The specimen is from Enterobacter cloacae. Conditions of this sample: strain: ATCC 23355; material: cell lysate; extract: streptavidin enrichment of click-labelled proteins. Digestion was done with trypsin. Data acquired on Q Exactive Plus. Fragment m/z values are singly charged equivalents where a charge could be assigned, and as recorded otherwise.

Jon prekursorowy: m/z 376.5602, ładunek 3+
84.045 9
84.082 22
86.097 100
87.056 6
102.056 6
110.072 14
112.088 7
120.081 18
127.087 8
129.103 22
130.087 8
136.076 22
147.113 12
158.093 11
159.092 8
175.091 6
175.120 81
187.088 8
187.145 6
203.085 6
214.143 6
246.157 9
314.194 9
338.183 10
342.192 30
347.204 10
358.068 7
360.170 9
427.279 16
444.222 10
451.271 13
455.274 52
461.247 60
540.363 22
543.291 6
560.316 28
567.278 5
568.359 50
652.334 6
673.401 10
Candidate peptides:
  RNAILVNTAR	99%
PTMs: none; Precursor mass error: +1.5 ppm; Explained intensity: 69%; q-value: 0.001; Measured neutral mass: 1126.659 Da; Order not fixed by the main ion series: R1-A3
Ion assignments:
| m/z | ion |
|---|---|
| 175.120 | y1+ |
| 246.157 | y2+ |
| 347.204 | y3+ |
| 461.247 | y4+ |
| 560.316 | y5+ |
| 673.401 | y6+ |
| 342.192 | b3+ |
| 455.274 | b4+ |
| 568.359 | b5+ |
| 158.093 | y1-NH3+ |
| 444.222 | y4-NH3+ |
| 543.291 | y5-NH3+ |
| 314.194 | a3+ |
| 427.279 | a4+ |
| 540.363 | a5+ |
| 86.097 | immonium L/I |
| 87.056 | immonium N |
| 112.088 | immonium R-NH3 |